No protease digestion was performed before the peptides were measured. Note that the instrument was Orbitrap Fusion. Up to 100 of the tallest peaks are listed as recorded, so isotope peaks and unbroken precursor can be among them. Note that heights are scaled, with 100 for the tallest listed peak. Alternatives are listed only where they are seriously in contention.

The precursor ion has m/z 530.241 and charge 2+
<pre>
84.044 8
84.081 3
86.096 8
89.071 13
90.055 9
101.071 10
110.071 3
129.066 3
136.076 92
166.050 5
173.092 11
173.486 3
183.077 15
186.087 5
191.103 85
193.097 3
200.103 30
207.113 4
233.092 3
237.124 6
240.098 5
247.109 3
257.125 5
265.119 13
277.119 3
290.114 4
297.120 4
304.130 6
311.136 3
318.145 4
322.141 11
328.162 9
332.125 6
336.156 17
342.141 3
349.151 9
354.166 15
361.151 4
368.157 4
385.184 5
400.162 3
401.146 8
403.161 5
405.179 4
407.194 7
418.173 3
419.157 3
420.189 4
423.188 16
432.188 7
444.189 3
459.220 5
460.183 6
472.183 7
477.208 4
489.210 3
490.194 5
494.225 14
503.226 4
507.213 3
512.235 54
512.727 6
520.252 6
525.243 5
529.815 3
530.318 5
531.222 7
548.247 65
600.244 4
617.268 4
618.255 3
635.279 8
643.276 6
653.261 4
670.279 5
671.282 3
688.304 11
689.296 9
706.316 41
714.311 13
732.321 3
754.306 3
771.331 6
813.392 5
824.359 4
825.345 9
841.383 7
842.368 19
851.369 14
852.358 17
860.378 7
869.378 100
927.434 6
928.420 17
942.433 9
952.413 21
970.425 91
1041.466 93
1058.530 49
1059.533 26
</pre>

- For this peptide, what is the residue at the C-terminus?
  Alanine, written A.

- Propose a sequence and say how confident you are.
  AQQGYSAYTA, 99%

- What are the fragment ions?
  84.044: imm(Q-NH3), 90.055: y1, 101.071: imm(Q), 136.076: imm(Y), 173.092: y2-H2O, 183.077: b2-NH3, 186.087: int QG, 191.103: y2, 200.103: b2, 237.124: int YT-CO, 247.109: int YT-H2O, 257.125: int QQ, 265.119: int YT, 304.130: int YSA-H2O, 311.136: b3-NH3, 322.141: int YSA, 328.162: b3, 336.156: y3-H2O, 349.151: int QGY, 354.166: y3, 368.157: b4-NH3, 385.184: b4, 407.194: y4-H2O, 423.188: int SAYT, 477.208: int QQGY, 494.225: y5-H2O, 512.235: y5, 520.252: a5, 548.247: b5, 617.268: b6-H2O, 618.255: b6-NH3, 635.279: b6, 688.304: b7-H2O, 689.296: b7-NH3, 706.316: b7, 714.311: y7-H2O, 732.321: y7, 841.383: a8, 842.368: y8-H2O, 851.369: b8-H2O, 852.358: b8-NH3, 860.378: y8, 869.378: b8, 942.433: a9, 952.413: b9-H2O, 970.425: b9